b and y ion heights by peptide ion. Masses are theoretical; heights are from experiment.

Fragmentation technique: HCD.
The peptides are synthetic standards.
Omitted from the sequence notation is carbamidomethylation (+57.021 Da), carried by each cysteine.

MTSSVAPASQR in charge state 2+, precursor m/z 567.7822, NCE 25
175.1190	2	y1
233.0954	28	b2
279.6534	2	y5++
303.1775	1	y2
315.1719	1	y6++
320.1275	2	b3
390.2096	2	y3
407.1595	5	b4
408.2221	1	y8++
451.7382	4	y9++
461.2467	2	y4
502.2620	5	y10++
506.2279	9	b5
558.2994	98	y5
577.2650	8	b6
629.3365	100	y6
728.4050	21	y7
815.4370	19	y8
902.4690	58	y9
1003.5167	10	y10

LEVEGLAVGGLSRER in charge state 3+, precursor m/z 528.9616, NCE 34
175.1190	24	y1
243.1339	38	b2
437.2487	6	y8++
472.7672	18	y9++
529.3093	65	y10++
557.8200	44	y11++
622.3413	43	y12++
641.3505	5	b6
641.3617	5	b13++
671.8755	100	y13++
736.3968	29	y14++
774.4217	6	y7
944.5272	7	y9

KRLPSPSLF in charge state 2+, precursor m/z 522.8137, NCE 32
166.0863	100	y1
279.1703	22	y2
285.2033	3	b2
291.6897	6	b5++
340.2161	12	b6++
383.7321	44	b7++
398.2874	6	b3
440.2742	43	b8++
463.2551	10	y4
495.3402	4	b4
582.3722	18	b5
647.3399	2	y6
679.4250	3	b6
766.4570	41	b7
879.5411	26	b8
916.5251	3	y8

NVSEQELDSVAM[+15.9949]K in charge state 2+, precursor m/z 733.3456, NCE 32
147.1128	11	y1
214.1186	100	b2
294.1482	28	y2
301.1506	15	b3
365.1853	57	y3
390.2020	1	y7++
430.1932	5	b4
464.2537	14	y4
518.7526	3	y9++
551.2858	42	y5
558.2518	4	b5
626.7899	1	y11++
666.3127	41	y6
687.2944	6	b6
779.3968	39	y7
800.3785	2	b7
908.4393	35	y8
1002.4374	1	b9
1036.4979	25	y9
1165.5405	18	y10
1172.5430	1	b11
1252.5725	84	y11

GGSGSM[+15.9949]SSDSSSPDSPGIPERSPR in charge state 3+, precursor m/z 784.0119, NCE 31
175.1190	5	y1
202.0822	5	b3
258.1561	3	y4++
346.1357	6	b5
371.2037	11	y6++
493.1711	4	b6
504.7829	15	y9++
548.2989	60	y10++
654.3387	23	y12++
697.8548	23	y13++
741.3708	29	y14++
784.8868	100	y15++
842.4003	40	y16++
885.9163	44	y17++
929.4323	76	y18++
1002.9500	12	y19++
1046.4661	9	y20++
1074.9768	5	y21++
1095.5906	5	y10

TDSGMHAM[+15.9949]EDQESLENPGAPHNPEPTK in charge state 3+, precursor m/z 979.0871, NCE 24
147.1128	6	y1
345.2133	43	y3
361.1354	5	b4
460.2352	33	y8++
571.3086	37	y5
572.7909	100	y11++
610.2214	9	b11++
629.2348	7	b6
629.8124	41	y12++
674.7426	17	b12++
685.3515	14	y6
694.3337	18	y13++
700.2719	10	b7
718.2587	14	b13++
750.8757	8	y14++
774.8007	11	b14++
794.3917	11	y15++
839.3220	21	b15++
847.3073	7	b8
896.3434	21	b16++
919.4632	85	y8
922.9423	9	y17++
976.3499	8	b9
990.5003	5	y9
1008.8991	17	b19++
1047.5217	16	y10
1091.3768	10	b10
1125.9550	8	b21++
1144.5746	83	y11
1154.0133	9	y21++
1182.9764	17	b22++
1222.5427	7	y22++
1258.6174	25	y12
1296.0240	15	b24++
1348.4780	15	b12
1387.6600	13	y13
1435.5100	8	b13
1677.6367	12	b15
1791.6796	13	b16

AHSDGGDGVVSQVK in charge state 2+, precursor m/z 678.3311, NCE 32
147.1128	12	y1
209.1033	100	b2
246.1812	9	y2
296.1353	13	b3
374.2398	3	y3
398.6646	4	b9++
411.1623	6	b4
448.1989	2	b10++
461.2718	23	y4
468.1837	2	b5
491.7149	1	b11++
525.2052	2	b6
560.3402	11	y5
640.2321	4	b7
642.8126	26	y13++
697.2536	7	b8
716.4301	13	y7
796.3220	21	b9
831.4570	2	y8
888.4785	3	y9
895.3904	8	b10
945.5000	16	y10
982.4225	3	b11
1060.5270	16	y11
1110.4811	4	b12
1147.5590	58	y12
1209.5494	2	b13